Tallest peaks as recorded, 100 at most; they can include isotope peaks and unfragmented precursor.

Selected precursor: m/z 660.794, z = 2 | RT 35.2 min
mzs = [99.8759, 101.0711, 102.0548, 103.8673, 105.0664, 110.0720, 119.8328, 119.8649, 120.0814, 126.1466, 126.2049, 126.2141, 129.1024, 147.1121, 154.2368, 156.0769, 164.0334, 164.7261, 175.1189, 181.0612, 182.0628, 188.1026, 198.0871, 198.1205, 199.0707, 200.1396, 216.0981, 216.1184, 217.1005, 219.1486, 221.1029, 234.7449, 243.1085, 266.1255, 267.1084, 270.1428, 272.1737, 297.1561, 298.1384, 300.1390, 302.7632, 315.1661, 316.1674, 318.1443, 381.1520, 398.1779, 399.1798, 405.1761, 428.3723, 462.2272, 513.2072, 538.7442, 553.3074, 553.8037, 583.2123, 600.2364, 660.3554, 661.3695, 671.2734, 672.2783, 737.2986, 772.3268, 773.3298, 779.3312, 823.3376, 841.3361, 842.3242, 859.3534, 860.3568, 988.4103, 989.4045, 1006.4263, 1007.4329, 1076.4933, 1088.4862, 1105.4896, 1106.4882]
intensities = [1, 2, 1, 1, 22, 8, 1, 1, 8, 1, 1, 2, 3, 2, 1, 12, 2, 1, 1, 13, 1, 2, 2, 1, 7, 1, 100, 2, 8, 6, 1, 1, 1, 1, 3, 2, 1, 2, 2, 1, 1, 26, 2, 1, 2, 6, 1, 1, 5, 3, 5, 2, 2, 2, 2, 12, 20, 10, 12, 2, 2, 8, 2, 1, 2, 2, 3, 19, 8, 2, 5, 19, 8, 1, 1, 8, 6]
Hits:
  SQVFSTASDNQH (secure)
Modified residues: none
Calculated mass: 1319.5742 Da
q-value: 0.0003
Neutral mass: 1319.573 Da
Termini: one end was not made by the enzyme
Peak assignments:
ion	m/z
b2	216.0981
b3	315.1661
y9	1006.4263
y8	859.3534
y5	600.2364
y6	671.2734
y1	156.0769
y9 isotope	1007.4329
b2 isotope	217.1005
Imm-F	120.0814
y10	1105.4896
Imm-H	110.0720
y8 isotope	860.3568
y7	772.3268
b2-NH3	199.0707
y3	398.1779
y10 isotope	1106.4882
y4	513.2072
y9-NH3	989.4045
y2-NH3	267.1084
y8-NH3	842.3242
b3-NH3	298.1384
y6 isotope	672.2783
Imm-Q	101.0711
y8-H2O	841.3361
y7 isotope	773.3298
b3-H2O	297.1561
a2	188.1026
y5-NH3	583.2123
b3 isotope	316.1674
b2-H2O	198.0871
y9-H2O	988.4103
y3-NH3	381.1520
internal NQ	243.1085
y2-H2O	266.1255
y3 isotope	399.1798

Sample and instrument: Organism(s): Drosophila melanogaster. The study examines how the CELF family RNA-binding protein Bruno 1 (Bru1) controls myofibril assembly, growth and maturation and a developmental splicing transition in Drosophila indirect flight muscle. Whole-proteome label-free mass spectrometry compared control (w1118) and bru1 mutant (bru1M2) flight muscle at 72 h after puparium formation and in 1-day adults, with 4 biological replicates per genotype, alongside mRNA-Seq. Dissected flight muscle (30 flies per sample) processed with iST kit (trypsin); peptides separated on 25 cm C18 nanoLC column, 100 min gradient; Q Exactive HF, data-dependent top-10 acquisition, label-free. Cleaved with trypsin. Mass spectrometer Q Exactive HF, fragmentation HCD.